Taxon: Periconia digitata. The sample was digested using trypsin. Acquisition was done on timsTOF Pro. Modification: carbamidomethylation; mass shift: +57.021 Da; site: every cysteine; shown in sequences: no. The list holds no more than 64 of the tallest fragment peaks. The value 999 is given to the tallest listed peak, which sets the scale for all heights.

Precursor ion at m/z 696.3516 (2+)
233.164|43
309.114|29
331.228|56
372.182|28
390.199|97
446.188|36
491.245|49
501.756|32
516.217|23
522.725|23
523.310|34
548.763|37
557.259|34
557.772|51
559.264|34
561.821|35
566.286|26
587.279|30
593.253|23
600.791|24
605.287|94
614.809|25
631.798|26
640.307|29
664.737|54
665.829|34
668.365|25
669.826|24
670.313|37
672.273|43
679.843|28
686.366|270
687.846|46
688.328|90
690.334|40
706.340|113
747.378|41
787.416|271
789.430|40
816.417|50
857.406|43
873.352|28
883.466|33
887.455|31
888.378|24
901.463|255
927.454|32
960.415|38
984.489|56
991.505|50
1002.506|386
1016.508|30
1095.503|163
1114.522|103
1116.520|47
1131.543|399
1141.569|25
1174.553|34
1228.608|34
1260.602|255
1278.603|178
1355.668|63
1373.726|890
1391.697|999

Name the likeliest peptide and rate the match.
LFETNTPEEAIK
Estimated probability: 99%
Close rivals: none

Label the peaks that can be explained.
y3 331.228, y6 686.366, y7 787.416, y8 901.463, y9 1002.506, y9++ 501.756, y10 1131.543, y10++ 566.286, y11 1278.603, b3 390.199, b4 491.245, b5 605.287, b6 706.340, y6-H2O 668.365, y8-H2O 883.466, y9-H2O 984.489, y10-H2O++ 557.259, y10-NH3++ 557.772, y11-H2O 1260.602, b3-H2O 372.182, b5-H2O 587.279, b6-H2O 688.328, b10-H2O 1114.522, a2 233.164, prec-NH3++ 687.846, prec 1391.697, ETNT internal 446.188

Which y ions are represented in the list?
y3, y6, y7, y8, y9, y10 and y11.

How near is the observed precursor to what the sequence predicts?
Theory gives m/z 696.3563; the error is then -6.7 ppm.

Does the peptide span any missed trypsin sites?
Missed sites: 0.